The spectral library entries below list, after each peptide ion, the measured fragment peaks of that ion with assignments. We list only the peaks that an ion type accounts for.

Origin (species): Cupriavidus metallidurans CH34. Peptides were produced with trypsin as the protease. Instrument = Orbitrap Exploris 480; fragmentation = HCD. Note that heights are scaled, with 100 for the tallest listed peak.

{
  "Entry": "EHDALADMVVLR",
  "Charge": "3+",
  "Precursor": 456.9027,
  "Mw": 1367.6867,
  "mz": [387.271, 486.339, 175.119, 453.171, 566.257, 752.319, 288.203, 617.382, 435.161, 382.135, 267.109, 364.124, 271.176, 732.405, 249.097, 734.310, 637.296, 203.121, 171.149, 219.080, 185.165, 548.249, 187.071, 158.093, 883.361, 213.160, 231.116, 247.075, 199.143, 370.244],
  "y": [100, 69, 55, 31, 28, 27, 26, 26, 23, 22, 21, 18, 16, 16, 13, 12, 11, 11, 10, 9, 9, 8, 8, 7, 7, 7, 7, 6, 5, 5],
  "annotation": ["y3", "y4", "y1", "b4", "b5", "b7", "y2", "y5", "b4-H2O", "b3", "b2", "b3-H2O", "y2-NH3", "y6", "b2-H2O", "b7-H2O", "b6", "int(MV-CO)", "int(VV-CO)", "int(DM-CO)", "int(VL-CO)", "b5-H2O", "int(DA)", "y1-NH3", "b8", "int(VL)", "int(MV)", "int(DM)", "int(VV)", "y3-NH3"]
}
ID confidence: almost certain, 99%

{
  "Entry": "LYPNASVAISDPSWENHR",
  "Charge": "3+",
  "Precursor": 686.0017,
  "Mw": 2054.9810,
  "mz": [925.427, 249.159, 463.217, 212.103, 283.140, 1127.486, 828.375, 540.278, 1311.608, 741.343, 555.263, 370.172, 175.119, 1240.570, 426.220, 159.092, 1040.455, 258.145, 184.108, 469.241, 185.092, 277.154, 157.134, 167.081, 329.181, 186.087, 157.097, 240.134, 312.177, 1497.708, 185.127, 907.412, 656.307, 564.245, 1410.684, 1110.465, 159.112, 187.107, 158.092, 890.420, 620.788, 1109.480, 414.691],
  "y": [100, 51, 42, 40, 33, 33, 21, 21, 20, 18, 16, 14, 14, 14, 13, 12, 10, 9, 8, 7, 7, 7, 7, 6, 6, 6, 5, 5, 4, 4, 4, 4, 4, 4, 4, 4, 3, 3, 3, 3, 3, 3, 3],
  "annotation": ["y7", "a2", "y7^2+", "int(PN)", "int(PNA)", "y9", "y6", "int(PNASVA)", "y11", "y5", "y4", "int(PNAS)", "y1", "y10", "y3", "imm. W", "y8", "int(ASV)", "int(PN-CO)", "int(PNASV)", "int(PS)", "b2", "int(AI-CO)", "int(PS-H2O)", "int(ASVA)", "int(NA)", "int(PS-CO)", "int(ASV-H2O)", "y2", "y13", "int(AI)", "y7-H2O", "y11^2+", "y9^2+", "y12", "y9-NH3", "int(SV-CO)", "int(SV)", "y1-NH3", "y16^2+", "y10^2+", "y9-H2O", "y6^2+"]
}
ID confidence: almost certain, 99%

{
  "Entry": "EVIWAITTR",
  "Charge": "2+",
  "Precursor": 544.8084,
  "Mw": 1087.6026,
  "mz": [747.414, 201.123, 561.334, 229.117, 860.495, 159.092, 175.119, 490.299, 211.109, 215.139, 158.093, 377.213],
  "y": [100, 93, 75, 52, 42, 42, 40, 31, 16, 13, 12, 8],
  "annotation": ["y6", "a2", "y5", "b2", "y7", "imm. W", "y1", "y4", "b2-H2O", "int(IT)", "y1-NH3", "y3"]
}
ID confidence: almost certain, 99%